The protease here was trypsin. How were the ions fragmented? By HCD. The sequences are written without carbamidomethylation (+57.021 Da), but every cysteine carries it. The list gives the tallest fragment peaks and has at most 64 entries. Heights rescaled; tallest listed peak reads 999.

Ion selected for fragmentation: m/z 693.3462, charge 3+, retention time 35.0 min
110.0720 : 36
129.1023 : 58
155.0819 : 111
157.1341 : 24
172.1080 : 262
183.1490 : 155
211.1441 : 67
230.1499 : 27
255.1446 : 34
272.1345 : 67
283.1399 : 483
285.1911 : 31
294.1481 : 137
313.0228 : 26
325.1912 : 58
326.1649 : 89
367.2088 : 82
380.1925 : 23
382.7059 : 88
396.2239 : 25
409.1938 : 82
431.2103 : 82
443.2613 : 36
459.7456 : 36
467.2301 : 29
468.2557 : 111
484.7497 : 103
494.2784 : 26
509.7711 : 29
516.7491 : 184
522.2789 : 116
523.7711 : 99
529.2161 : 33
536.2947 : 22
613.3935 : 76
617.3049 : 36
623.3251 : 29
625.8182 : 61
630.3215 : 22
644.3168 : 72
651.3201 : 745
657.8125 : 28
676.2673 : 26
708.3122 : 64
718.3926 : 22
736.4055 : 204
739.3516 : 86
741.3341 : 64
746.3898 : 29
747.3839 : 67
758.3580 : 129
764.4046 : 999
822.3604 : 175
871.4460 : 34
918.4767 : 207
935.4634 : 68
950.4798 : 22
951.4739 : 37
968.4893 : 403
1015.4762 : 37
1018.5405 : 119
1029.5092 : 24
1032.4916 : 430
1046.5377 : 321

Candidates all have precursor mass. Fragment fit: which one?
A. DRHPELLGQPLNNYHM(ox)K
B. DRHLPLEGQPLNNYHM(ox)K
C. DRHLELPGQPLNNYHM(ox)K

Option C: DRHLELPGQPLNNYHM(ox)K.

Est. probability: 99%
Peak assignments: 110.0720 [imm H], 129.1023 [y1-H2O], 155.0819 [internal PG], 183.1490 [internal LP-CO], 211.1441 [internal LP], 230.1499 [y2-CH4SO], 272.1345 [b2], 283.1399 [internal PGQ], 294.1481 [y2], 326.1649 [b5++], 367.2088 [y3-CH4SO], 380.1925 [internal HLE], 382.7059 [b6++], 396.2239 [internal LPGQ], 409.1938 [b3], 431.2103 [y3], 459.7456 [b8++], 484.7497 [y8-CH4SO++], 516.7491 [y8++], 522.2789 [b4], 523.7711 [b9++], 529.2161 [internal NNYH], 536.2947 [internal RHLE], 623.3251 [a5], 625.8182 [y11-CH4SO++], 644.3168 [y5-CH4SO], 651.3201 [b5], 657.8125 [y11++], 708.3122 [y5], 736.4055 [a6], 739.3516 [internal PLNNYH], 746.3898 [b6-H2O], 747.3839 [b6-NH3], 758.3580 [y6-CH4SO], 764.4046 [b6], 822.3604 [y6], 871.4460 [y7-CH4SO], 918.4767 [b8], 968.4893 [y8-CH4SO], 1015.4762 [y8-NH3], 1018.5405 [a9], 1029.5092 [b9-NH3], 1032.4916 [y8], 1046.5377 [b9]